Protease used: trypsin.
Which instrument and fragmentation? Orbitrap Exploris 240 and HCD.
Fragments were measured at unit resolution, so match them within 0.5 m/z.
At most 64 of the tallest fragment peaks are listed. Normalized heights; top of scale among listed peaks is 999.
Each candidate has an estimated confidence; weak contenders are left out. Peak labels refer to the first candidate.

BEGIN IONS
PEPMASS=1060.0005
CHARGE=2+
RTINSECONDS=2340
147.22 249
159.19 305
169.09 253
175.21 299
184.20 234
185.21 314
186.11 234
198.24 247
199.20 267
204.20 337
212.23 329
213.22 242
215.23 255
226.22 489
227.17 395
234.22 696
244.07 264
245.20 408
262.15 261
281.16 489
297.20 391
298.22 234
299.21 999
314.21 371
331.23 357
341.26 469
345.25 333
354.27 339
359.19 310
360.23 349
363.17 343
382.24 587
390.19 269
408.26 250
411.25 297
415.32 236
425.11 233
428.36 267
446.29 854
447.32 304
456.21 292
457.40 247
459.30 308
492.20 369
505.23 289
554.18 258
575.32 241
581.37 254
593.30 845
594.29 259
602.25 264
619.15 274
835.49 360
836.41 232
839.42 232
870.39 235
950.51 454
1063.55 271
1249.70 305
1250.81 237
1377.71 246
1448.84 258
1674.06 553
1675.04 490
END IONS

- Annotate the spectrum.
  147.22 y_1
234.22 y_2
363.17 y_3
492.20 y_4
593.30 y_5
835.49 y_7
950.51 y_8
1063.55 y_9
1249.70 y_11
1377.71 y_12
1448.84 y_13
1674.06 y_15
185.21 b_2
299.21 b_3
446.29 b_4
870.39 b_8
575.32 y_5-H2O
281.16 b_3-H2O
428.36 b_4-H2O
447.32 b_4 13C
594.29 y_5 13C
836.41 y_7 13C
1250.81 y_11 13C
1675.04 y_15 13C

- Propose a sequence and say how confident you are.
  PSNM[Oxidation]PQAQSVIDEITEESK (99%)

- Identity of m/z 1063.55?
  The ion y_9 accounts for m/z 1063.55: the last 9 residues (IDEITEESK), charge 1+.

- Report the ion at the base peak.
  Peak m/z 299.21 -> b_3: the first 3 residues (PSN), charge 1+.

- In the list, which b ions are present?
  b2, b3, b4 and b8.

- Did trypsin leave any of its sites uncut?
  No site was missed.